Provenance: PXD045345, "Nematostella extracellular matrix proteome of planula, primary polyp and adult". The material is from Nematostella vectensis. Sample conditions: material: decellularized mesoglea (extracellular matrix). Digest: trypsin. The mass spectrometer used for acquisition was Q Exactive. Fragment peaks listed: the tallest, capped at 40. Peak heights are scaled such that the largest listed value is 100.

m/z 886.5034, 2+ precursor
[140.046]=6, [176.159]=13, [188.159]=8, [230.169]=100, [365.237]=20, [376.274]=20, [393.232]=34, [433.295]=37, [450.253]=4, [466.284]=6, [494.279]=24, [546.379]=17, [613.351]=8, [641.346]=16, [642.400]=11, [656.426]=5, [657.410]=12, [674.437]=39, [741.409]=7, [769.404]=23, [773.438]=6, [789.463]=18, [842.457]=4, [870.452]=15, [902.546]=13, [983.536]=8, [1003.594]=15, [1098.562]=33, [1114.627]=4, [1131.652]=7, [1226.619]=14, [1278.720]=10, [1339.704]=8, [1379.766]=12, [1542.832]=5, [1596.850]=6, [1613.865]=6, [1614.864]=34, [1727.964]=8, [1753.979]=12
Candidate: (tmt)-YTFQTLDQLGK(tmt), high, 99%
Modified residues: a TMT 6/10/11-plex tag on the N-terminus and a TMT 6/10/11-plex tag on K11
Formula: C76[13C]8H132N16[15N]2O23
Monoisotopic mass: 1770.9922 Da
Bonds covered: 10 of 10
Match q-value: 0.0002
Taxon: Nematostella vectensis
Annotation:
230.169	tag ion
365.237	a1
376.274	y1
393.232	b1
433.295	y2
466.284	a2
494.279	b2
546.379	y3
613.351	a3
641.346	b3
656.426	y4-H2O
657.410	y4-NH3
674.437	y4
741.409	a4
769.404	b4
789.463	y5
842.457	a5
870.452	b5
902.546	y6
983.536	b6
1003.594	y7
1098.562	b7
1114.627	y8-NH3
1131.652	y8
1226.619	b8
1278.720	y9
1339.704	b9
1379.766	y10